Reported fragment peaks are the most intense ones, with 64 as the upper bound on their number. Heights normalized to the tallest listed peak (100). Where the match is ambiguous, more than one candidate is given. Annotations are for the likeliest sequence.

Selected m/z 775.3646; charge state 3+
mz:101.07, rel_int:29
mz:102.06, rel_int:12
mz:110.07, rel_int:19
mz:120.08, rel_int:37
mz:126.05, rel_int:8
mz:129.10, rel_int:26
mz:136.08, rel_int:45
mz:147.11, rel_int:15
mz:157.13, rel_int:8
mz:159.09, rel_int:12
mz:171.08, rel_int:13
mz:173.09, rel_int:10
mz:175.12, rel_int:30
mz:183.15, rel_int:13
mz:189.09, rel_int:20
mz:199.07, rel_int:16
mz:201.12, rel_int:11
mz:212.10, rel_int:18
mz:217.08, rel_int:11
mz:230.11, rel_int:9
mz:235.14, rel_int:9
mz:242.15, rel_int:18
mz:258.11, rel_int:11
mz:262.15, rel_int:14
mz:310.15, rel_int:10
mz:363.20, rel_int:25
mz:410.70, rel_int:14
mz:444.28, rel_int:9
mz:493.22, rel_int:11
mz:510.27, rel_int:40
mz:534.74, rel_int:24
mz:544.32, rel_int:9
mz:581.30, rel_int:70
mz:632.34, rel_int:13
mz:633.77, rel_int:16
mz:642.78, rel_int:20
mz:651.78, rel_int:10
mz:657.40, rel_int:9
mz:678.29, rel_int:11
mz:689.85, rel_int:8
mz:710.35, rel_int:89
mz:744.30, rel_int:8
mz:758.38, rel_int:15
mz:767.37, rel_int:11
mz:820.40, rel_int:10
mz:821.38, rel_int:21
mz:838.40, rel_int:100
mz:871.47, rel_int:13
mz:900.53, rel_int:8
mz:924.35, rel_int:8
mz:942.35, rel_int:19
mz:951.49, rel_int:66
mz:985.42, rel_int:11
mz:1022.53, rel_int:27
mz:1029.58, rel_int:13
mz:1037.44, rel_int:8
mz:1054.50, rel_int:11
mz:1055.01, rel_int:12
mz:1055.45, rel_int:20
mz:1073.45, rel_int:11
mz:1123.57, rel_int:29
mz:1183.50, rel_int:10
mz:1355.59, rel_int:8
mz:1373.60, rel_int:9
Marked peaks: 175.12 y1 +R, 262.15 y2 +S, 363.20 y3 +T, 510.27 y4 +F, 581.30 y5 +A, 710.35 y6 +E, 838.40 y7 +Q, 951.49 y8 +L, 1022.53 y9 +A, 1123.57 y10 +T, 1054.50 y18^2+, 217.08 b2 +ES, 1073.45 b9, 651.78 b11^2+ +QT, 1373.60 b12 +A, 820.40 y7-18, 821.38 y7-17, 410.70 y7-18^2+, 199.07 b2-18, 942.35 b8-18, 1055.45 b9-18, 1183.50 b10-18, 642.78 b11-18^2+, 1355.59 b12-18, 678.29 b12-18^2+, 102.06 a1, 189.09 a2, 173.09 int TA, 201.12 int SL, 212.10 int QT-18, 230.11 int QT, 242.15 int LQ, 258.11 int QE, 744.30 int P[Oxidation]YDHQS, 101.07 immonium Q, 110.07 immonium H, 120.08 immonium F, 136.08 immonium Y
Peptide matches: {"ESP[Oxidation]YDHQSLQTALQEAFTSR": 0.50, "ESPYDH[Oxidation]QSLQTALQEAFTSR": 0.20, "something unlisted": 0.30}
Positional isomers that this scan does not fully resolve.
Measured neutral mass: 2323.072 Da

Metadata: Sample from Mus musculus. Recorded for this sample: genotype: wild type; material: intestine; extract: integral membrane fraction (carbonate-extracted); time: adult. Proteolysis: trypsin.